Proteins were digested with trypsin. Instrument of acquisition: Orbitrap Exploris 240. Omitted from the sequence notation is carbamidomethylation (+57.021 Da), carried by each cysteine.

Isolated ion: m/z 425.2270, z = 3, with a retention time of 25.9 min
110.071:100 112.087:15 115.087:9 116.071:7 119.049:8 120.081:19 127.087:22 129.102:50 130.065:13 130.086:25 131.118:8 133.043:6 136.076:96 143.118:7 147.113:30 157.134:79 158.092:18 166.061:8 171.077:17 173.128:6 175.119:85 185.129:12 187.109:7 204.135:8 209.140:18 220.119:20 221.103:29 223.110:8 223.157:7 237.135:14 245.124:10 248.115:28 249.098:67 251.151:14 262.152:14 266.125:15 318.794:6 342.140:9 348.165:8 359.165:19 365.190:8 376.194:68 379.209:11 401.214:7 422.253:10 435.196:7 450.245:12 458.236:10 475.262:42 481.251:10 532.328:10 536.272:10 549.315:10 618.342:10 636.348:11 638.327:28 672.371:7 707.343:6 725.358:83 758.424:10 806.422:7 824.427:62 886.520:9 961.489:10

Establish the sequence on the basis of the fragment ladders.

Precursor record: m/z 425.2270 | charge 3+ | neutral mass 1272.659 Da.

With water plus a proton (19.018) as the starting point, the y ladder from the C-terminus reads:
y1 175.119: +156.101 = R
y2 262.152: +87.033 = S
y3 376.194: +114.042 = N
y4 475.262: +99.068 = V
y5 638.327: +163.065 = Y
y6 725.358: +87.031 = S
y7 824.427: +99.069 = V
y8 961.489: +137.062 = H
Between the last y ion and the whole peptide (MH+): 312.18 = a gap that this step does not resolve

b-ion series, N-terminus onward, starting at 1.007 (a proton):
b2 185.129: +184.122 = tentatively A + L/I, order unknown
b4 450.245: +265.116 = tentatively H + Q, order unknown
b5 549.315: +99.070 = V
b6 636.348: +87.033 = S

Across the two ladders, b 185.129 to the complement of y 961.489: 128.06 = Q

From these steps alone: [gap 184.122]QHVSYVNSR.

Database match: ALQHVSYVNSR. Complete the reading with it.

The gap of 184.122 is AL, calculated 184.121.
The peptide's calculated mass is 1272.657 Da.

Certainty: 0.99
Assigned peaks: 175.119 = y1, 262.152 = y2, 376.194 = y3, 475.262 = y4, 638.327 = y5, 725.358 = y6, 824.427 = y7, 961.489 = y8, 481.251 = y8^2, 185.129 = b2, 450.245 = b4, 549.315 = b5, 636.348 = b6, 158.092 = y1-NH3, 245.124 = y2-NH3, 359.165 = y3-NH3, 458.236 = y4-NH3, 707.343 = y6-H2O, 806.422 = y7-H2O, 536.272 = y9-H2O^2, 618.342 = b6-H2O, 157.134 = a2, 422.253 = a4, 187.109 = internal VS, 209.140 = internal HV-CO, 237.135 = internal HV, 266.125 = internal QH, 379.209 = internal LQH, 110.071 = H immonium, 112.087 = R-NH3 immonium, 136.076 = Y immonium